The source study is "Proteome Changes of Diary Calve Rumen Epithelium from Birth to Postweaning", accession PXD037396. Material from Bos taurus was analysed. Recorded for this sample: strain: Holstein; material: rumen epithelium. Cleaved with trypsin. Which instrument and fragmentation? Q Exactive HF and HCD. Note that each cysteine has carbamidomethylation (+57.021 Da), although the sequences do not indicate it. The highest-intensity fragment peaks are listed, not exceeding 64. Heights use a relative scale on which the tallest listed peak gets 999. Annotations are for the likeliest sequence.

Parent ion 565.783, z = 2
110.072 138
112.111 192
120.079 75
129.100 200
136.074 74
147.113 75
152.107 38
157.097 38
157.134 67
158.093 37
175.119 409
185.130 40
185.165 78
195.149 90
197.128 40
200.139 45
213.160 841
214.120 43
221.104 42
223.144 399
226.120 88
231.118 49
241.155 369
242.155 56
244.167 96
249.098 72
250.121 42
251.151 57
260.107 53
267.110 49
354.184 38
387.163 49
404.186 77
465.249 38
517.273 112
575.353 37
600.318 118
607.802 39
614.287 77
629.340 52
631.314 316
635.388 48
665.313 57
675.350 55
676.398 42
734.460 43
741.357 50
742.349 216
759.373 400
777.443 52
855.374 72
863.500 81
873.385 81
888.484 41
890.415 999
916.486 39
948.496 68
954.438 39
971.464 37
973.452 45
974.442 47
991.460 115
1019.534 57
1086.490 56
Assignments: 175.119 y1; 404.186 y3; 517.273 y4; 631.314 y5; 759.373 y6; 890.415 y7; 991.460 y8; 241.155 b2; 614.287 b5; 158.093 y1-NH3; 387.163 y3-NH3; 741.357 y6-H2O; 742.349 y6-NH3; 873.385 y7-NH3; 973.452 y8-H2O; 974.442 y8-NH3; 223.144 b2-H2O; 354.184 b3-H2O; 112.111 a1; 213.160 a2; 260.107 int MQ
Suggested sequence: [Delta:H(2)C(2)]-LTMQNLNDR, low or [Delta:H(2)C(2)]-ITMQNLNDR, low
Neutral mass: 1129.551 Da